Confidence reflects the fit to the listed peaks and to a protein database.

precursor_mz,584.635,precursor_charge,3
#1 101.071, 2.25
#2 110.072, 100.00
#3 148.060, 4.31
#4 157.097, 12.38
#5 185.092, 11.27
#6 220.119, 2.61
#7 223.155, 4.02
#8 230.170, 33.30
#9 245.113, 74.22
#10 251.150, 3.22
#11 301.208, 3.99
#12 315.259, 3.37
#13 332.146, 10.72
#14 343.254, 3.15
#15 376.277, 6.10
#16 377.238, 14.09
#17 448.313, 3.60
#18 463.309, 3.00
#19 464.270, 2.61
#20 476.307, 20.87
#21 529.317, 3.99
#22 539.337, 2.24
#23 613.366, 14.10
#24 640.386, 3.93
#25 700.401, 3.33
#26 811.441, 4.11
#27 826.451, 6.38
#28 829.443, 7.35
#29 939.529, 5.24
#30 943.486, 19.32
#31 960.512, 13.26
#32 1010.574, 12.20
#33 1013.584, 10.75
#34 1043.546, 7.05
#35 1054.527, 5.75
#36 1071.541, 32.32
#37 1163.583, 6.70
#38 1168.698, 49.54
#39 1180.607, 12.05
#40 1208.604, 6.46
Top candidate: [TMT6plex]-FVHSENQHLVSPE (confidence 99%)
Mods: a TMT 6/10/11-plex tag on the N-terminus
Share of listed intensity explained: 74%
Cleavages seen: 11 of 12
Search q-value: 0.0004
Precursor neutral mass: 1750.883 Da
Specificity: one end was not made by the enzyme
Residues the ladder does not order: L9-V10
Fragment matches: imm(Q) at 101.071, imm(H) at 110.072, y(1) at 148.060, int SP-CO at 157.097, int SP at 185.092, int HL-CO at 223.155, tag ion at 230.170, y(2) at 245.113, int HL at 251.150, y(3) at 332.146, b(1) at 377.238, a(2) at 448.313, b(2) at 476.307, b(3) at 613.366, b(4) at 700.401, b(5) at 829.443, b(6) at 943.486, a(7) at 1043.546, b(7)-NH3 at 1054.527, b(7) at 1071.541, a(8) at 1180.607, b(8) at 1208.604

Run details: Organism(s): Homo sapiens. Recorded for this sample: material: lysate mix of HEK293, K-562, HepG2 cells and placenta; method: kinobeads pull-down, TMT labelled. enzyme=trypsin.